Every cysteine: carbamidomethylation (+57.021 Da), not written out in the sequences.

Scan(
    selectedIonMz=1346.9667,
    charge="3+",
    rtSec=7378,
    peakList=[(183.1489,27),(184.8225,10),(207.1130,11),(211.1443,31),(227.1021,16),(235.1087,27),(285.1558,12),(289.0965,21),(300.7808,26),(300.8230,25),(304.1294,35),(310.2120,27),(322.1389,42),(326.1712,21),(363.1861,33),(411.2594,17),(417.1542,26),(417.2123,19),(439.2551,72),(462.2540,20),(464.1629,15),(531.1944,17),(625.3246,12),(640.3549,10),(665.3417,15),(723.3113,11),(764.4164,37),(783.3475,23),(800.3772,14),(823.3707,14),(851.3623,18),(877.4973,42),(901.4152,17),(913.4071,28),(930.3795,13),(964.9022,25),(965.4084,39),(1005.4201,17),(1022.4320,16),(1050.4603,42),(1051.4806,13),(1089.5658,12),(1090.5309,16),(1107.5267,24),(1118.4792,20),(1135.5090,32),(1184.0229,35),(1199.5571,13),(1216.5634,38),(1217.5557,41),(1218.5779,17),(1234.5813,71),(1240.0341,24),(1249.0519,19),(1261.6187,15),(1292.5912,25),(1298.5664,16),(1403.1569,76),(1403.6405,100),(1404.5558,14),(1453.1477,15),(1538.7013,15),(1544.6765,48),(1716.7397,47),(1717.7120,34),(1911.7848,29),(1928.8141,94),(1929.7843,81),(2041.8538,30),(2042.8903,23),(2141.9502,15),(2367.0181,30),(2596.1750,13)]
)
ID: YASICQQNGLVPIVEPEVLPDGDHDLEHCQYVSEK
Confidence in the match: firm
PTMs: only the fixed ones; Monoisotopic mass: 4037.8775 Da; Mass error: +0.2 ppm; Explained intensity: 66%; Bonds covered: 19 of 34; Protein: Fructose-bisphosphate aldolase B (Aldob, P00884); Measured neutral mass: 4037.878 Da
Peak identities:
mz,ion
363.1861,y(3) +SEK
462.2540,y(4) +V
625.3246,y(5) +Y
913.4071,y(7) +CQ
1050.4603,y(8) +H
1292.5912,y(10) +LE
1544.6765,y(12) +HD
1716.7397,y(14) +GD
1928.8141,y(16) +PD
964.9022,y(16)^2
2041.8538,y(17) +L
2367.0181,y(20) +PEV
1184.0229,y(20)^2
1403.1569,y(24)^2
235.1087,b(2) +YA
322.1389,b(3) +S
723.3113,b(6) +ICQ
851.3623,b(7) +Q
965.4084,b(8) +N
1022.4320,b(9) +G
1135.5090,b(10) +L
1234.5813,b(11) +V
1911.7848,y(16)-NH3
1240.0341,y(21)-NH3^2
304.1294,b(3)-H2O
417.2123,b(4)-H2O
1005.4201,b(9)-NH3
1118.4792,b(10)-NH3
1216.5634,b(11)-H2O
1217.5557,b(11)-NH3
207.1130,a(2)
823.3707,a(7)
1107.5267,a(10)
183.1489,PI-CO internal
211.1443,PI internal
227.1021,EP internal
285.1558,NGL internal
289.0965,CQ internal
310.2120,LVP internal
326.1712,VEP internal
417.1542,CQQ internal
439.2551,PIVE internal
531.1944,CQQN internal

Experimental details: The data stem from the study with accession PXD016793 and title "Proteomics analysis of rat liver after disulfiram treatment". The origin of the sample is Rattus norvegicus. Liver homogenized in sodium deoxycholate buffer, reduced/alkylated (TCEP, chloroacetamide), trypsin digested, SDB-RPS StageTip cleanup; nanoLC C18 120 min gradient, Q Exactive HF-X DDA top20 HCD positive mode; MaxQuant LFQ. Sample conditions: strain: Sprague-Dawley; material: liver; treatment: none (standard diet alone); dose: 0 mg/kg body weight; medium: standard diet; time: 12 weeks. The proteins had been digested by trypsin. Fragmentation was done with HCD.